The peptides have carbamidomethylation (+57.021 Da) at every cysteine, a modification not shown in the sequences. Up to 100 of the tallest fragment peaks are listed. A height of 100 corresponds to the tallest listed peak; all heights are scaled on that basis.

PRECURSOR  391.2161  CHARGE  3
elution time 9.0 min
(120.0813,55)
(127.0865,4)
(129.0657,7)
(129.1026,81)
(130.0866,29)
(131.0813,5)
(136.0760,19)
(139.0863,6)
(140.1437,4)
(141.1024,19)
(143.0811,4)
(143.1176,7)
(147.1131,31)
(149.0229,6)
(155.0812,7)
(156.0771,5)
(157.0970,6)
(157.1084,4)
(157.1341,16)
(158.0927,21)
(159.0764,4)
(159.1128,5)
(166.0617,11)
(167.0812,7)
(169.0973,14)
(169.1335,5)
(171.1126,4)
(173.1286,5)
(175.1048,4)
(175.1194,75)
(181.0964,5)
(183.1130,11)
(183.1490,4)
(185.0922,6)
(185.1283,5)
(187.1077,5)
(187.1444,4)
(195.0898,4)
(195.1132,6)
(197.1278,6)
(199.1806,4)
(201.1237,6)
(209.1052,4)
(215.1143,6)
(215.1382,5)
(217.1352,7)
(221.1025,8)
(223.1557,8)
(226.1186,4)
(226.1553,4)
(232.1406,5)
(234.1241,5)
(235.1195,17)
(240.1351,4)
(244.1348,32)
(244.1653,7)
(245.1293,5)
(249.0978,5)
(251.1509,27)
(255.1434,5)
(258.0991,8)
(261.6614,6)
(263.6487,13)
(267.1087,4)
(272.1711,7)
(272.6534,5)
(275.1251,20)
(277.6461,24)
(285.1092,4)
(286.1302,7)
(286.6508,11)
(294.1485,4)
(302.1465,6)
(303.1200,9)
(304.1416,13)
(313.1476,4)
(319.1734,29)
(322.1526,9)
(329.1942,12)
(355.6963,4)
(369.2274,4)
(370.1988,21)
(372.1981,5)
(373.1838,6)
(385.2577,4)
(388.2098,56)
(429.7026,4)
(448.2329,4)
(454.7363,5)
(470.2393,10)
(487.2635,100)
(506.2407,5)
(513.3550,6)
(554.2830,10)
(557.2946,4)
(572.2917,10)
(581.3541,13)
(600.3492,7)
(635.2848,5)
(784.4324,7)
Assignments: 175.1194 y1 | 232.1406 y2 | 319.1734 y3 | 487.2635 y5 | 244.1348 y5(2+) | 600.3492 y6 | 784.4324 y8 | 251.1509 b2 | 388.2098 b3 | 572.2917 b5 | 286.6508 b5(2+) | 157.1084 y1-18 | 158.0927 y1-17 | 215.1143 y2-17 | 302.1465 y3-17 | 372.1981 y4-18 | 373.1838 y4-17 | 470.2393 y5-17 | 370.1988 b3-18 | 554.2830 b5-18 | 277.6461 b5-18(2+) | 223.1557 a2 | 131.0813 internal AS-28 | 141.1024 internal PA-28 | 157.0970 internal PS-28 | 159.0764 internal AS | 167.0812 internal PS-18 | 169.0973 internal PA | 173.1286 internal SL-28 | 183.1130 internal SL-18 | 185.0922 internal PS | 201.1237 internal SL | 235.1195 internal HP | 275.1251 internal HH | 304.1416 internal HPS-18 | 322.1526 internal HPS
Proposed peptides:
- IHHPSLPASGR	0.99
Precursor error: +0.6 ppm
Protein's organism: Homo sapiens
Measured neutral mass: 1170.626 Da
Order taken from the database: I1-H2, P4-S5, P7-A8

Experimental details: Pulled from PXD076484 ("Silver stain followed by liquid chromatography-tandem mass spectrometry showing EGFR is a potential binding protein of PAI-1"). The biological material was derived from Homo sapiens. Recorded for this sample: strain: Panc-1; material: pancreatic ductal adenocarcinoma cells; treatment: pull-down with bait Flag-PAI-1; extract: anti-Flag immunoprecipitate. Protease: trypsin. MS/MS on Q Exactive Plus, fragmentation by HCD.